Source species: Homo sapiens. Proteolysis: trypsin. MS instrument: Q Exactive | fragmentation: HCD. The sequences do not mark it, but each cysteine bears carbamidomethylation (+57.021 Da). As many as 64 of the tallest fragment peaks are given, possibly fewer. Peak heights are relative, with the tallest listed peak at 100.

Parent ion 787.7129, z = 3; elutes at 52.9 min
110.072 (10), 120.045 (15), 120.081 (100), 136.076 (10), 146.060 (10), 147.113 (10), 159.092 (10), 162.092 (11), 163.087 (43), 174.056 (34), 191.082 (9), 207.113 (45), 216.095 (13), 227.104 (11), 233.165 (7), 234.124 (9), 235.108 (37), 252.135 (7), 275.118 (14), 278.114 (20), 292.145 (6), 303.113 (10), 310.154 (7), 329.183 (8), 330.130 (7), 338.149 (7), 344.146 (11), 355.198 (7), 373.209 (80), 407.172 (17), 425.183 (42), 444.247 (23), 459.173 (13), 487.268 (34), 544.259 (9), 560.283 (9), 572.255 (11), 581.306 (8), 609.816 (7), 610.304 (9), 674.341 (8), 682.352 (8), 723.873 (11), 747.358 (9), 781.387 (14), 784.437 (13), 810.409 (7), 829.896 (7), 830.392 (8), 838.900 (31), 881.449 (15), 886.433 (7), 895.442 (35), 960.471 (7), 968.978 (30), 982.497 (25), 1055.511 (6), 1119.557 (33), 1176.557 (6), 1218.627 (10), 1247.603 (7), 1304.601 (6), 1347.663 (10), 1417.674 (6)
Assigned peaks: 147.113 (y1) | 373.209 (y3) | 444.247 (y4) | 581.306 (y5) | 682.352 (y6) | 810.409 (y7) | 881.449 (y8) | 982.497 (y9) | 1119.557 (y10) | 560.283 (y10++) | 1218.627 (y11) | 609.816 (y11++) | 1347.663 (y12) | 674.341 (y12++) | 723.873 (y13++) | 781.387 (y14++) | 838.900 (y15++) | 895.442 (y16++) | 968.978 (y17++) | 235.108 (b2) | 425.183 (b3) | 572.255 (b4) | 355.198 (y3-H2O) | 829.896 (y15-H2O++) | 830.392 (y15-NH3++) | 886.433 (y16-H2O++) | 960.471 (y17-NH3++) | 407.172 (b3-H2O) | 207.113 (a2) | 544.259 (a4) | 227.104 (int(PE)) | 278.114 (int(SW[Trp->Kynurenin])) | 310.154 (int(HTA)) | 330.130 (int(DDV)) | 338.149 (int(W[Trp->Kynurenin]F)) | 344.146 (int(IDD)) | 459.173 (int(DDVE)) | 110.072 (H immonium) | 120.081 (F immonium) | 159.092 (W immonium)
Top hit: FSW[Trp->Kynurenin]FIDDVEVHTAQTHAPEK
Confidence: 90%
Chemical formula: C107H153N27O34
Theoretical neutral mass: 2360.1073 Da
Error: +4.0 ppm
Bond coverage: 17 of 19
Residues the ladder does not order: F1-S2, P18-E19